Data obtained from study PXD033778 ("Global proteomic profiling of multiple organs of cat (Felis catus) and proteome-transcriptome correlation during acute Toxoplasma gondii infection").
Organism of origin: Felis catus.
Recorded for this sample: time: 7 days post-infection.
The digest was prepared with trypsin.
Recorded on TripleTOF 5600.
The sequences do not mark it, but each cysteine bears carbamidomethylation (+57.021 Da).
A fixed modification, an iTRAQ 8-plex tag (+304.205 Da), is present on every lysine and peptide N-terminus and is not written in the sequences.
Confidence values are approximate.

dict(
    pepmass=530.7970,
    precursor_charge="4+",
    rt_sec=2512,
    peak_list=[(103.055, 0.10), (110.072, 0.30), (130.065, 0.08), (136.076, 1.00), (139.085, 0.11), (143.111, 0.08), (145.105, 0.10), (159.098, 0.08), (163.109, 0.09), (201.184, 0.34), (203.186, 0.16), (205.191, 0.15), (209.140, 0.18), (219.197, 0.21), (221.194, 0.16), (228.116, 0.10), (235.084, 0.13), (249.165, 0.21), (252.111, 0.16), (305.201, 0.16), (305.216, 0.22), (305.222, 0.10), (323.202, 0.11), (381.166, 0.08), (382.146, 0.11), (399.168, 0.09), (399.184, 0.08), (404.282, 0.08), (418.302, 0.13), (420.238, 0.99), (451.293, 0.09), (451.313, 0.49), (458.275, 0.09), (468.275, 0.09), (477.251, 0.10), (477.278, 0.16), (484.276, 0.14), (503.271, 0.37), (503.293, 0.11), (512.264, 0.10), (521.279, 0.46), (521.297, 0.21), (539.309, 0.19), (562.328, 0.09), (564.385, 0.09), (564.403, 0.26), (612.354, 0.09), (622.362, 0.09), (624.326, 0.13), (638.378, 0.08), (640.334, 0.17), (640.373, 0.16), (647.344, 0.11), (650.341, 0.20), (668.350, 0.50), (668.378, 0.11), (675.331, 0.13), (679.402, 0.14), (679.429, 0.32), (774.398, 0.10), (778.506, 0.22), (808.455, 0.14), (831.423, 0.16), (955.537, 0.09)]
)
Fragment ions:
  110.072 Imm-H
  136.076 Imm-Y
  420.238 b1
  451.313 y1
  458.275 y5^2
  503.271 b2-H2O
  512.264 internal IFNH
  521.279 b2
  564.403 y2
  640.373 a3
  650.341 b3-H2O
  668.350 b3
  679.429 y3
  778.506 y4
  831.423 b4
Match: DTFYIFNHVDIK
ID confidence: confident
Chemical formula: C86[13C]14H150N22[15N]2O26
Theoretical neutral mass: 2119.1563 Da
Error: +1.2 ppm
Matched intensity: 47%
Cleavages seen: 9 of 11
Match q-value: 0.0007
Source protein: Transmembrane 9 superfamily member (TM9SF2, A0ABI7WLH4)
Position in protein: 203-214
Species: Felis catus
Neutral mass: 2119.159 Da
Order not shown by the fragments: I5-N7